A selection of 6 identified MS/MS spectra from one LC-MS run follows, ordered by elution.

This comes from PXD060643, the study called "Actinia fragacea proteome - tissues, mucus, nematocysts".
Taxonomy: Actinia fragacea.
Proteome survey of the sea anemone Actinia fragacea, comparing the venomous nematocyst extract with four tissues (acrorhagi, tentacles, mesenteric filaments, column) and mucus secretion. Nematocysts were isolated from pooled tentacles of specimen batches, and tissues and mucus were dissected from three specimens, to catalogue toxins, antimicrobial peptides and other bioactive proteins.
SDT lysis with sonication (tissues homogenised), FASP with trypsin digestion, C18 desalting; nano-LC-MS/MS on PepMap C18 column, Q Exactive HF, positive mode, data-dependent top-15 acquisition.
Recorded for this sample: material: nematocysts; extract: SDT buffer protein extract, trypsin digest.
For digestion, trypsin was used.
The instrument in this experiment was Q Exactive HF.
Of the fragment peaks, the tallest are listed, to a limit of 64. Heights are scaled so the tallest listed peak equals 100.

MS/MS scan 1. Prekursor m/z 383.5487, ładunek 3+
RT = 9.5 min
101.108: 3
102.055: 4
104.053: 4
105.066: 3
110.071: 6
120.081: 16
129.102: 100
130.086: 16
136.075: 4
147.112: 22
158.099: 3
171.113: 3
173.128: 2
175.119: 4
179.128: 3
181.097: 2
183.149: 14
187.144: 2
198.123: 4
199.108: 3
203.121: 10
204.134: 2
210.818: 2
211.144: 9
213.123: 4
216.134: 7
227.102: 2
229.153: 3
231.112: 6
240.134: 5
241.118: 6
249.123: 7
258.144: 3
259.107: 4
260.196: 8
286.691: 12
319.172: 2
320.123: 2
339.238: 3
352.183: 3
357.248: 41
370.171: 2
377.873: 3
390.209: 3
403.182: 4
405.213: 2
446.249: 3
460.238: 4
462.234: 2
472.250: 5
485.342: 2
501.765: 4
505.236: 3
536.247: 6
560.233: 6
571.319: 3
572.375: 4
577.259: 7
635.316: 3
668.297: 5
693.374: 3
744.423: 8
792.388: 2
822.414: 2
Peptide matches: {"KEFGDSKPLK": "99%"}
Formula: C52H85N13O16
Theoretical neutral mass: 1147.6237 Da
Bonds covered: 8 of 9
Source protein: Adenosylhomocysteinase (LOC116299112, A0A6P8I4X0)
Interpreted peaks: a1 101.108, E immonium 102.055, F immonium 120.081, y1-H2O 129.102, y1-NH3 130.086, y1 147.112, y3^2 179.128, b2-H2O 240.134, b2-NH3 241.118, b2 258.144, y2 260.196, y5^2 286.691, FGD internal 320.123, y3-H2O 339.238, y3 357.248, precursor-NH3^3 377.873, b3 405.213, y8^2 446.249, b4 462.234, y4 485.342, b9^2 501.765, b5-NH3 560.233, y5 572.375, b5 577.259, y7 744.423, b7 792.388

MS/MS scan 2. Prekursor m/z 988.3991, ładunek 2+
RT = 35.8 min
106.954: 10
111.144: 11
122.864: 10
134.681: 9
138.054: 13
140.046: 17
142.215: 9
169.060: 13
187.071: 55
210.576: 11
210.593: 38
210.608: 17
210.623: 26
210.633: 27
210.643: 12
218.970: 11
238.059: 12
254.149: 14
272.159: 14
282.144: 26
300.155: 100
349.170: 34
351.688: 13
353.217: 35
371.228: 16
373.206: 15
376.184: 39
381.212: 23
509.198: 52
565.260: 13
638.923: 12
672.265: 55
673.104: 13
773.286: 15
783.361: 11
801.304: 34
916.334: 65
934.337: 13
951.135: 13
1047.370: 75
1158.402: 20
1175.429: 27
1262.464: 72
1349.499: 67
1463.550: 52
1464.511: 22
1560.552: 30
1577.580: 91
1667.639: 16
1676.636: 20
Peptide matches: {"EGLVNNSSQMDEYC(cam)SDK": "90%"}
Formula: C78H122N22O34S2
Theoretical neutral mass: 1974.7935 Da
Bonds covered: 13 of 16
Source protein: Ras-related protein Rab (LOC116290082, A0A6P8HJR0)
Interpreted peaks: b2-H2O 169.060, b2 187.071, a3 272.159, b3-H2O 282.144, b3 300.155, y3 349.170, b4-H2O 381.212, y4 509.198, y5 672.265, b8-H2O 783.361, y6 801.304, y7 916.334, y8 1047.370, y9-NH3 1158.402, y9 1175.429, y10 1262.464, y11 1349.499, y12 1463.550, y13-NH3 1560.552, y13 1577.580, y14 1676.636

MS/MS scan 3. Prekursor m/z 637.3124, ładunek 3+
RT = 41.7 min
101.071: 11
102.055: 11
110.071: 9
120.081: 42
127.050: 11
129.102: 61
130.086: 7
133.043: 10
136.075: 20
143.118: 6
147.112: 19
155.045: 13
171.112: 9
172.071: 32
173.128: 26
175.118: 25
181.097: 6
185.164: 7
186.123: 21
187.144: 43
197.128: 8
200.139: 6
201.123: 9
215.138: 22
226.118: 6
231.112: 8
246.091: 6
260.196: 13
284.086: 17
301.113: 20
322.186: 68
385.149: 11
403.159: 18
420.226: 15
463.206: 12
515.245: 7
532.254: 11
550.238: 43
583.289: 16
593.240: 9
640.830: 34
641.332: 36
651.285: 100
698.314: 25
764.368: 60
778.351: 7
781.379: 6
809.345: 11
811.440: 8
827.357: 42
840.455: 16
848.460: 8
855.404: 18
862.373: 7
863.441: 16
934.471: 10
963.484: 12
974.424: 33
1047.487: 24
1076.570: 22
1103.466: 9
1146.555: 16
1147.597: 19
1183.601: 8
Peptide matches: {"GKPTC(cam)FSPTAVLTSC(cam)QR": "99%"}
Formula: C80H132N24O26S2
Theoretical neutral mass: 1908.9186 Da
Bonds covered: 9 of 16
Source protein: Uncharacterized protein LOC116307005 (LOC116307005, A0A6P8J4T9)
Interpreted peaks: Q immonium 101.071, F immonium 120.081, C(cam) immonium 133.043, y1 175.118, b2 186.123, y3 463.206, b10-H2O^2 515.245, y4 550.238, PTC(cam)FS internal 593.240, y5 651.285, y6 764.368, b7 778.351, y7 863.441, y8 934.471, b10 1047.487, b11 1146.555

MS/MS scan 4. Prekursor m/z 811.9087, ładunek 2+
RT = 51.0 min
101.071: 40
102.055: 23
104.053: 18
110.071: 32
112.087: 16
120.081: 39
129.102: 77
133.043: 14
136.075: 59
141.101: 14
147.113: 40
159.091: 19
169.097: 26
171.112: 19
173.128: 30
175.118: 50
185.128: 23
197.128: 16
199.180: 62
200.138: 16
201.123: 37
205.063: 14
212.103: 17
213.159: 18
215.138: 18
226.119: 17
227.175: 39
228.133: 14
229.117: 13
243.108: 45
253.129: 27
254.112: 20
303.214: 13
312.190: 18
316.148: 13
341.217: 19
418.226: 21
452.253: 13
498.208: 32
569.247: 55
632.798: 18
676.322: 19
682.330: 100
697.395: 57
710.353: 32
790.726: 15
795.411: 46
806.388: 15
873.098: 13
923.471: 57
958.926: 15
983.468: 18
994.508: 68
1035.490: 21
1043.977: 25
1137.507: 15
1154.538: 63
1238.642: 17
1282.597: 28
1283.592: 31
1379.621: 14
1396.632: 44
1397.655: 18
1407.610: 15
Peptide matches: {"LINQC(cam)AQILAC(cam)YR": "99%"}
Formula: C69H115N21O20S2
Theoretical neutral mass: 1621.8069 Da
Bonds covered: 10 of 12
Source protein: Protein transport protein Sec24C-like isoform X1 (LOC116297580, A0A6P8IAH2)
Interpreted peaks: Q immonium 101.071, R-NH3 immonium 112.087, C(cam) immonium 133.043, Y immonium 136.075, y1 175.118, LA internal 185.128, a2 199.180, IN-CO internal 200.138, b2 227.175, IN internal 228.133, NQ internal 243.108, b3 341.217, y3 498.208, y4 569.247, y5 682.330, y6 795.411, y7 923.471, y8 994.508, y9-NH3 1137.507, y9 1154.538, y10 1282.597, y10 13C 1283.592, y11-NH3 1379.621, y11 1396.632

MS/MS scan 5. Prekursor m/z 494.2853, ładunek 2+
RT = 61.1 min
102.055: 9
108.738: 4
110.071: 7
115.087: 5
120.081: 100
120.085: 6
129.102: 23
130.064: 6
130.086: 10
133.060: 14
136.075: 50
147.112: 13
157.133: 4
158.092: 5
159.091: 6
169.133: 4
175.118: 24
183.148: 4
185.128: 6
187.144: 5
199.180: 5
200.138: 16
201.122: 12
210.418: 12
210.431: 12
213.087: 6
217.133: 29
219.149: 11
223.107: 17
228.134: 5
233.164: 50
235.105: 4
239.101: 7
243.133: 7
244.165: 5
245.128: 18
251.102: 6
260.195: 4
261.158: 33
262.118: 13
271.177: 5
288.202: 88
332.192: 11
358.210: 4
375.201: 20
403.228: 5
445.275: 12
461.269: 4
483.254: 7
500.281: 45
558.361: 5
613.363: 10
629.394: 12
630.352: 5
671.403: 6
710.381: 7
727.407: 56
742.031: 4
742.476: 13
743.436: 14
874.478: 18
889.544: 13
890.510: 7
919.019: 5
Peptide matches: {"LFNIPDIR": "99%"}
Formula: C46H74N12O12
Theoretical neutral mass: 986.5549 Da
Bonds covered: 7 of 7
Source protein: Phenylalanine--tRNA ligase, mitochondrial (LOC116300316, A0A6P8IA96)
Interpreted peaks: F immonium 120.081, y1-NH3 158.092, y1 175.118, NI-CO internal 200.138, PD internal 213.087, NI internal 228.134, a2 233.164, b2 261.158, FN internal 262.118, y2-NH3 271.177, y2 288.202, b3 375.201, y3 403.228, y4-NH3 483.254, y4 500.281, y5 613.363, y6-NH3 710.381, y6 727.407, y7 874.478

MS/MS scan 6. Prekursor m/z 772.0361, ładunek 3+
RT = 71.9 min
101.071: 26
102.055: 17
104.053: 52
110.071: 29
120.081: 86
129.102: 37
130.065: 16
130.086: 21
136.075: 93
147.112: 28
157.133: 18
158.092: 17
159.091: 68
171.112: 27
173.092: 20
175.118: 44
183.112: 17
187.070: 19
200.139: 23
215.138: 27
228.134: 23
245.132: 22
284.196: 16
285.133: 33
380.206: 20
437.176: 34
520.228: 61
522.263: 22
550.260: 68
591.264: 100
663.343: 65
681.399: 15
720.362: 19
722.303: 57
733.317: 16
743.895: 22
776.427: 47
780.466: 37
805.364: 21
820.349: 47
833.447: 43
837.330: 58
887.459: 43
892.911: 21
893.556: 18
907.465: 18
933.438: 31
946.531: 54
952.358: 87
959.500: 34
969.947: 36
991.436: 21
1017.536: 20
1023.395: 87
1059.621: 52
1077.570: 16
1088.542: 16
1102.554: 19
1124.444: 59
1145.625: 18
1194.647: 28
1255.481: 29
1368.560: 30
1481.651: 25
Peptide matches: {"LGIPDSHIILMTADDMAC(cam)NAR": "99%"}
Formula: C96H160N28O32S3
Theoretical neutral mass: 2313.0916 Da
Bonds covered: 14 of 20
Source protein: GPI-anchor transamidase-like (LOC116289334, A0A6P8H6R2)
Interpreted peaks: M immonium 104.053, H immonium 110.071, y1-NH3 158.092, b2 171.112, TA internal 173.092, y1 175.118, AD internal 187.070, LM internal 245.132, b3 284.196, PDSH internal 437.176, y4 520.228, PDSHI internal 550.260, y5 591.264, PDSHII internal 663.343, b7 720.362, y6 722.303, b8 833.447, y7 837.330, b9 946.531, y8 952.358, y9 1023.395, b10 1059.621, y10 1124.444, y11 1255.481, y12 1368.560, y13 1481.651